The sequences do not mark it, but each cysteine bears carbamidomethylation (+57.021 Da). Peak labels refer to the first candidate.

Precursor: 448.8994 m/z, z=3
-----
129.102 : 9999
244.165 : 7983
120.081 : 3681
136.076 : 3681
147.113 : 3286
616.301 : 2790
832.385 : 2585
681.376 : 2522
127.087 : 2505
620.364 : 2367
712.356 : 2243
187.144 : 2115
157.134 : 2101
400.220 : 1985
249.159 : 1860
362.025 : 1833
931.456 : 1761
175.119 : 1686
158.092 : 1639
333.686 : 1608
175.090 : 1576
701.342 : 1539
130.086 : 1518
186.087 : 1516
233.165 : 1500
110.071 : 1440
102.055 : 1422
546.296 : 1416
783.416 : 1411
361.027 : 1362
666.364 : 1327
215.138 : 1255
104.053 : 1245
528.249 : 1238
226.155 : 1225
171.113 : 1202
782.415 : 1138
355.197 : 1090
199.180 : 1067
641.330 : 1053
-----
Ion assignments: 102.055 is imm E, 104.053 is imm M, 129.102 is y1-H2O, 130.086 is y1-NH3, 147.113 is y1, 171.113 is b2, 226.155 is y2-H2O, 244.165 is y2, 355.197 is y3-H2O, 400.220 is GDKV internal, 616.301 is y11(2+), 701.342 is y6, 832.385 is y7, 931.456 is y8
Plausible peptides:
1. IGDKVMNDVEPK (99%)
PTMs: none; Elemental formula: C57H97N15O20S; Precursor mass error: +0.6 ppm; Matched intensity: 46%; Bond coverage: 7 of 11; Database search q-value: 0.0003

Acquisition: Proteolysis: trypsin.